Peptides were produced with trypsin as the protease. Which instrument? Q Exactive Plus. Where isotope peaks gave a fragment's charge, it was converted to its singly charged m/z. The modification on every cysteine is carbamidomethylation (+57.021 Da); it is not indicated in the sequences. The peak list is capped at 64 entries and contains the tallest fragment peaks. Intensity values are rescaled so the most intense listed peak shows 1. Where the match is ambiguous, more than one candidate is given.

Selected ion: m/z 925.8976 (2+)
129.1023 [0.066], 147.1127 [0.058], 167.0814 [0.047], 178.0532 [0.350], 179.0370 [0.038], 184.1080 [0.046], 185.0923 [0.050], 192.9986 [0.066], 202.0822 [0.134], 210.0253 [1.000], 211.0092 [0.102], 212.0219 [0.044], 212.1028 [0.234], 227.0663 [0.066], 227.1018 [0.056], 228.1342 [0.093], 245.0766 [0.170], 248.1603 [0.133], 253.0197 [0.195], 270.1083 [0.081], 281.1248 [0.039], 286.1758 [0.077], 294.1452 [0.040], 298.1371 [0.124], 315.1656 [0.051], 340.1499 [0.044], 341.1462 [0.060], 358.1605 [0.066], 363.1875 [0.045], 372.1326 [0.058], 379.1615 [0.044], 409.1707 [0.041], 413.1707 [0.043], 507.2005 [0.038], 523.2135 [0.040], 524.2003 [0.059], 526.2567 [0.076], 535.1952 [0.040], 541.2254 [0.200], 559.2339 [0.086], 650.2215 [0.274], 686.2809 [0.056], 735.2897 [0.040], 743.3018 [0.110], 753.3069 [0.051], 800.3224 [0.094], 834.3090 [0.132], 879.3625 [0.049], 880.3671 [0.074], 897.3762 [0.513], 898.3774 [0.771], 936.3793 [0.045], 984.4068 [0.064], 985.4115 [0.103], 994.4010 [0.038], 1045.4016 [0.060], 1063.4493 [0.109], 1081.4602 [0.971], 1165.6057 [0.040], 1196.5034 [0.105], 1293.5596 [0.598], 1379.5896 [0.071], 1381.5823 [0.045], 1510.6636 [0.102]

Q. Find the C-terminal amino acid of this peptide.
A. Lysine, i.e. K.

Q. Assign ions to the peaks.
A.
| m/z | ion |
|---|---|
| 129.1023 | y1-H2O |
| 147.1127 | y1 |
| 212.1028 | PGG internal |
| 227.0663 | b2-H2O |
| 245.0766 | b2 |
| 248.1603 | y2 |
| 315.1656 | LNS internal |
| 340.1499 | b3-H2O |
| 358.1605 | b3 |
| 363.1875 | y3 |
| 372.1326 | PGGC internal |
| 535.1952 | PGGCY internal |
| 559.2339 | b5 |
| 650.2215 | PGGCYD internal |
| 686.2809 | y5 |
| 743.3018 | y6 |
| 753.3069 | b7-NH3 |
| 800.3224 | y7 |
| 879.3625 | y8-H2O |
| 897.3762 | y8 |
| 984.4068 | y9 |
| 1063.4493 | y10-H2O |
| 1081.4602 | y10 |
| 1379.5896 | y13 |

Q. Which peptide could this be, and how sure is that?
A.
1. EDLNSPNPSPGGCYDTK (prob. 0.99)

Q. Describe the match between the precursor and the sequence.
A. +1.0 ppm, based on a calculated m/z of 925.8967.

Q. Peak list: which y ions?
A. y1, y2, y3, y5, y6, y7, y8, y9, y10 and y13.

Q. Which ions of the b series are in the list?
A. b2, b3 and b5.

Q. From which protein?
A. Phospholipase B-like 1 (PLBD1, Q6P4A8), residues 477 to 493.